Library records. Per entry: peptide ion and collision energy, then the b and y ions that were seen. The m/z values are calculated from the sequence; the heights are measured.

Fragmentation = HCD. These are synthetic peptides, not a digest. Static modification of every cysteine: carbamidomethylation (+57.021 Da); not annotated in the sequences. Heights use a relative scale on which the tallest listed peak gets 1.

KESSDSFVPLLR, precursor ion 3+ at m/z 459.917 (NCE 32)
1) mz 175.119 | h 0.11 | ann y1
2) mz 249.674 | h 0.21 | ann y4++
3) mz 258.145 | h 0.02 | ann b2
4) mz 288.203 | h 0.06 | ann y2
5) mz 299.208 | h 0.01 | ann y5++
6) mz 317.638 | h 0.01 | ann b6++
7) mz 345.177 | h 0.01 | ann b3
8) mz 401.287 | h 0.11 | ann y3
9) mz 432.209 | h 0.01 | ann b4
10) mz 498.340 | h 1.00 | ann y4
11) mz 547.236 | h 0.05 | ann b5
12) mz 597.408 | h 0.06 | ann y5
13) mz 634.268 | h 0.13 | ann b6
14) mz 744.477 | h 0.01 | ann y6
15) mz 781.336 | h 0.23 | ann b7
16) mz 831.509 | h 0.01 | ann y7
17) mz 880.405 | h 0.01 | ann b8

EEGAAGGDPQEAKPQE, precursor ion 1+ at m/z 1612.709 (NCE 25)
1) mz 501.267 | h 0.07 | ann y4
2) mz 572.304 | h 0.06 | ann y5
3) mz 926.458 | h 1.00 | ann y8
4) mz 1041.412 | h 0.10 | ann b11
5) mz 1112.449 | h 0.14 | ann b12
6) mz 1155.528 | h 0.05 | ann y11
7) mz 1240.544 | h 0.35 | ann b13

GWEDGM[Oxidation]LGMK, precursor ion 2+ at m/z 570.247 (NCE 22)
1) mz 147.113 | h 0.06 | ann y1
2) mz 244.108 | h 1.00 | ann b2
3) mz 278.153 | h 0.02 | ann y2
4) mz 326.661 | h 0.01 | ann y6++
5) mz 335.175 | h 0.08 | ann y3
6) mz 373.151 | h 0.11 | ann b3
7) mz 448.259 | h 0.04 | ann y4
8) mz 448.696 | h 0.04 | ann y8++
9) mz 488.178 | h 0.04 | ann b4
10) mz 541.736 | h 0.06 | ann y9++
11) mz 545.199 | h 0.01 | ann b5
12) mz 595.294 | h 0.02 | ann y5
13) mz 652.316 | h 0.16 | ann y6
14) mz 692.234 | h 0.01 | ann b6
15) mz 767.343 | h 0.52 | ann y7
16) mz 805.319 | h 0.02 | ann b7
17) mz 862.340 | h 0.01 | ann b8
18) mz 896.385 | h 0.97 | ann y8
19) mz 993.380 | h 0.02 | ann b9

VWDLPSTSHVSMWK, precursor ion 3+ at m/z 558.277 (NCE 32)
1) mz 147.113 | h 0.08 | ann y1
2) mz 286.155 | h 0.14 | ann b2
3) mz 333.192 | h 0.07 | ann y2
4) mz 394.200 | h 0.02 | ann y6++
5) mz 401.182 | h 0.14 | ann b3
6) mz 437.716 | h 0.01 | ann y7++
7) mz 464.233 | h 0.02 | ann y3
8) mz 488.239 | h 0.04 | ann y8++
9) mz 512.248 | h 0.01 | ann b9++
10) mz 531.755 | h 0.07 | ann y9++
11) mz 551.265 | h 0.09 | ann y4
12) mz 580.282 | h 1.00 | ann y10++
13) mz 636.824 | h 0.12 | ann y11++
14) mz 650.333 | h 0.05 | ann y5
15) mz 694.337 | h 0.08 | ann y12++
16) mz 698.351 | h 0.01 | ann b6
17) mz 787.377 | h 0.07 | ann y13++
18) mz 787.392 | h 0.07 | ann y6
19) mz 874.424 | h 0.05 | ann y7
20) mz 975.472 | h 0.05 | ann y8
21) mz 1023.489 | h 0.01 | ann b9
22) mz 1062.504 | h 0.08 | ann y9
23) mz 1159.556 | h 0.18 | ann y10
24) mz 1272.641 | h 0.01 | ann y11
25) mz 1387.667 | h 0.01 | ann y12